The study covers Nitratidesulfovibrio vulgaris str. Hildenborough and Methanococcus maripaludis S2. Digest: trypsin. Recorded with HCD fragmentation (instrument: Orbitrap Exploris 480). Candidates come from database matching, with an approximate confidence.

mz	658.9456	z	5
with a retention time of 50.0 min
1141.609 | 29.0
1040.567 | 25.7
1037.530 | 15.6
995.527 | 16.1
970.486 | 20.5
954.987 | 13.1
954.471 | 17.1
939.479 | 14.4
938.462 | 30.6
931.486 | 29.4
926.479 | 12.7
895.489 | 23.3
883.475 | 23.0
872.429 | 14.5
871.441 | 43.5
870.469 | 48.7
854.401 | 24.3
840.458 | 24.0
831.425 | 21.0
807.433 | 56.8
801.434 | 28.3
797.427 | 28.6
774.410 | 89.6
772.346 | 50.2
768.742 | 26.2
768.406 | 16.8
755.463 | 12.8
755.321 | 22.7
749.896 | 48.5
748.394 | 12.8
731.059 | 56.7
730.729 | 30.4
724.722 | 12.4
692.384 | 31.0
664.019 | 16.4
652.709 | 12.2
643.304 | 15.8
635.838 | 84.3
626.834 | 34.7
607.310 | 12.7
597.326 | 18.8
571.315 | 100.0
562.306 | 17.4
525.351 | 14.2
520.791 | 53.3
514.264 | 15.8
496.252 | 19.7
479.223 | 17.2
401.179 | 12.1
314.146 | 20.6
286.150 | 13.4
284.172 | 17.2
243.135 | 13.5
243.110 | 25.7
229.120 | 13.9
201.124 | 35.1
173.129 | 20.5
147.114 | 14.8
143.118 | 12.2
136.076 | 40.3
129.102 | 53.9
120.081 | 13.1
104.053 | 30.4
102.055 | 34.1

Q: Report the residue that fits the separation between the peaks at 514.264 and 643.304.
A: The peaks are 129.040 apart, matching glutamate (E) with residue mass 129.043.

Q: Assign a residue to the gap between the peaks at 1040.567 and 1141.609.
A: Gap: 101.042 | Match: threonine (T) | Residue mass: 101.048

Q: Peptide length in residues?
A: A total of 30 residues.

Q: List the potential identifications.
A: AGNASLEEVVMSLKSLYDIETGIDTEKLHK
Certainty: firm

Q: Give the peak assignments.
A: 102.055 (Imm-E), 104.053 (Imm-M), 129.102 (y1-H2O), 136.076 (Imm-Y), 147.114 (y1), 173.129 (internal SL-CO), 201.124 (internal SL), 229.120 (internal EV), 243.110 (b3), 243.135 (internal LE), 284.172 (y2), 286.150 (a4), 314.146 (b4), 401.179 (b5), 496.252 (b6-H2O), 514.264 (b6), 520.791 (y9++), 525.351 (y4), 562.306 (y10-H2O++), 571.315 (y10++), 626.834 (y11-H2O++), 635.838 (y11++), 643.304 (b7), 664.019 (y17+++), 692.384 (y12++), 730.729 (y19+++), 731.059 (y19+++ isotope), 749.896 (y13++), 755.321 (b8-NH3), 772.346 (b8), 774.410 (y20+++), 807.433 (y21+++), 831.425 (y14++), 840.458 (y22+++), 854.401 (b9-NH3), 870.469 (y7), 883.475 (y23+++), 926.479 (y24+++), 931.486 (y16++), 954.471 (b18++), 970.486 (b10), 995.527 (y17++), 1040.567 (y9), 1141.609 (y10)

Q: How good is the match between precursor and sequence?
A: Since the calculated m/z is 658.9423, the error works out to +5.0 ppm.

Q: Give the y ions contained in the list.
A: y1, y2, y4, y7, y9, y10, y11, y12, y13, y14, y16, y17, y19, y20, y21, y22, y23 and y24.